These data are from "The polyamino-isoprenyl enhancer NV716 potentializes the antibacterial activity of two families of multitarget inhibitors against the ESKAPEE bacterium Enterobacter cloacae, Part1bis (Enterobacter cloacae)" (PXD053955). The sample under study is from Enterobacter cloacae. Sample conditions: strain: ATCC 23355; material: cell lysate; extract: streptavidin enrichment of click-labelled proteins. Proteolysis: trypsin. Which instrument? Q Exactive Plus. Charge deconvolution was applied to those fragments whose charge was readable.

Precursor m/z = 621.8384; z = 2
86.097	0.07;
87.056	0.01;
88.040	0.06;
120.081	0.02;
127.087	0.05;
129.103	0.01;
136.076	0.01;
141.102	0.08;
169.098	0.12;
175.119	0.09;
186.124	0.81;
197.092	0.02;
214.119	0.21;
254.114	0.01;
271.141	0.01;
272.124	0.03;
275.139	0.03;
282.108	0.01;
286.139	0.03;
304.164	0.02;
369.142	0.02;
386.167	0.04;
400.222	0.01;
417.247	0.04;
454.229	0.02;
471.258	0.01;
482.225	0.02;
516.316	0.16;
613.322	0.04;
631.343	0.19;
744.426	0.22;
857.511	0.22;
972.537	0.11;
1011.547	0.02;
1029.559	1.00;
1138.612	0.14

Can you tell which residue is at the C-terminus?
Residue: arginine (R).

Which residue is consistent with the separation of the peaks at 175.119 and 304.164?
The spacing comes out at 129.045. That corresponds to glutamate (E), residue mass 129.043.

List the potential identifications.
NVGDLLDVIER (99%)

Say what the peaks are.
imm(L/I) 86.097, a_1 87.056, imm(D) 88.040, y_1 175.119, a_2 186.124, b_2-NH3 197.092, b_2 214.119, b_3-NH3 254.114, b_3 271.141, internal-VGD 272.124, internal-GDL 286.139, y_2 304.164, b_4-NH3 369.142, b_4 386.167, y_3-NH3 400.222, y_3 417.247, b_5-NH3 482.225, y_4 516.316, precursor-NH3++ 613.322, y_5 631.343, y_6 744.426, y_7 857.511, y_8 972.537, y_9-H2O 1011.547, y_9 1029.559

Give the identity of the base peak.
m/z 1029.559, ion y_9, the last 9 residues (GDLLDVIER), charge 1+.

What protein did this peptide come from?
Cell division protein ZapD (zapD, A0ABD0BU40), residues 46 to 56 (shared; other genes: 1).